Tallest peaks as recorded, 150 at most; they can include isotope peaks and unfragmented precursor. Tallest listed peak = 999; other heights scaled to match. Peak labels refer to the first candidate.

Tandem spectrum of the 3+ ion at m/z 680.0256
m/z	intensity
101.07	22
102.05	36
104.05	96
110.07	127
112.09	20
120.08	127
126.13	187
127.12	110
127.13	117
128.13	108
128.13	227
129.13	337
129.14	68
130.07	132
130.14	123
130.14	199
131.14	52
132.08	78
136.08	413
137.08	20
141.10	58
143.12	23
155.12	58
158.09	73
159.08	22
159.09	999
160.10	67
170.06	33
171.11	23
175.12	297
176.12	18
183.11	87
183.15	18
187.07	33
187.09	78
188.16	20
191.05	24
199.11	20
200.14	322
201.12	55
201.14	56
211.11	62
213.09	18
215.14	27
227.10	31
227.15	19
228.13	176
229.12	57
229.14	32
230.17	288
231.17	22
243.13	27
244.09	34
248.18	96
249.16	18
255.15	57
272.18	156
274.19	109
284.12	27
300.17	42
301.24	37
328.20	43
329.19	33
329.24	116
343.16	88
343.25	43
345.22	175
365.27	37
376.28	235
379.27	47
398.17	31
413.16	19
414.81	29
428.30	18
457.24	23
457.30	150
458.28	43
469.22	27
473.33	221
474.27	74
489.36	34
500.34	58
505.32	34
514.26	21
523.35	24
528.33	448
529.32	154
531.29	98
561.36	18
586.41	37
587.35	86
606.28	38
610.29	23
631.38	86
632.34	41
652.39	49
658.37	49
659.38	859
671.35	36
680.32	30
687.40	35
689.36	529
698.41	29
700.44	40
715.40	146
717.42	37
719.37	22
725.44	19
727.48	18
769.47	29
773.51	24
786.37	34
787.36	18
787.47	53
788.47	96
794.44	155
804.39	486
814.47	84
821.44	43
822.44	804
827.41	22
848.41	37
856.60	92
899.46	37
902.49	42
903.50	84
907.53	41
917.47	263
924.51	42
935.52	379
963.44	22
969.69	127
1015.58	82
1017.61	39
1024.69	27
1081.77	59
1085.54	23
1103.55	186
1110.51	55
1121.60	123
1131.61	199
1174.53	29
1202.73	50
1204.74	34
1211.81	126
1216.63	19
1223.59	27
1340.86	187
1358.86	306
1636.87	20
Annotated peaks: 101.07 is Imm-Q, 102.05 is Imm-E, 104.05 is Imm-M, 112.09 is Imm-R-NH3, 126.13 is reporter ion, 127.12 is reporter ion, 127.13 is reporter ion, 128.13 is reporter ion, 128.13 is reporter ion, 129.13 is reporter ion, 129.14 is reporter ion, 130.14 is reporter ion, 130.14 is reporter ion, 131.14 is reporter ion, 136.08 is Imm-Y, 137.08 is Imm-Y+i, 143.12 is GL-CO internal, 158.09 is y1-NH3, 159.08 is GT internal, 159.09 is Imm-W, 160.10 is Imm-W+i, 171.11 is GL internal, 175.12 is y1, 176.12 is y1+i, 187.07 is GE internal, 201.12 is ID-CO internal, 229.12 is ID internal, 230.17 is whole tag, 231.17 is whole tag+i, 244.09 is GEG internal, 272.18 is IW-CO internal, 300.17 is IW internal, 301.24 is a1, 328.20 is y3-NH3, 329.24 is b1, 345.22 is y3, 457.24 is y4-NH3, 457.30 is b2, 474.27 is y4, 500.34 is a3, 514.26 is y5-NH3, 528.33 is b3, 531.29 is y5, 631.38 is a4, 632.34 is y6, 659.38 is b4, 671.35 is y7-H2O, 689.36 is y7, 786.37 is y8-H2O, 787.36 is y8-NH3, 794.44 is a5, 804.39 is y8, 822.44 is b5, 899.46 is y9-H2O, 907.53 is a6, 917.47 is y9, 935.52 is b6, 1085.54 is y10-H2O, 1103.55 is y10, 1121.60 is b7, 1216.63 is y11
Possible identities:
1. [TMT6plex]-VQAMYIWIDGTGEGLR, 0.99
Formula: C89[13C]4H145N22[15N]O26S; Mass error: -0.3 ppm; Cleavages seen: 14 of 15; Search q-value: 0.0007; Source protein: Glutamine synthetase (GLUL, P15104); Protein positions: 26-41; Protein's organism: Homo sapiens; Precursor neutral mass: 2037.055 Da

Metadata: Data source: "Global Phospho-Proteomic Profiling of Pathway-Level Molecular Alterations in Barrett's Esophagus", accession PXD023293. Species: Homo sapiens. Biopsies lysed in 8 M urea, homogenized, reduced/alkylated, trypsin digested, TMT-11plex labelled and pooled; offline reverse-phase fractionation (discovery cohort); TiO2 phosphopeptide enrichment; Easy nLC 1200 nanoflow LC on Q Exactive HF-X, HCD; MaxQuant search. Sample details: material: esophageal biopsy; multiplexed: Barrett's esophagus, paired adjacent normal and non-Barrett's control biopsies. The proteins had been digested by trypsin. Run on Q Exactive HF-X. Where isotope peaks gave a fragment's charge, it was converted to its singly charged m/z.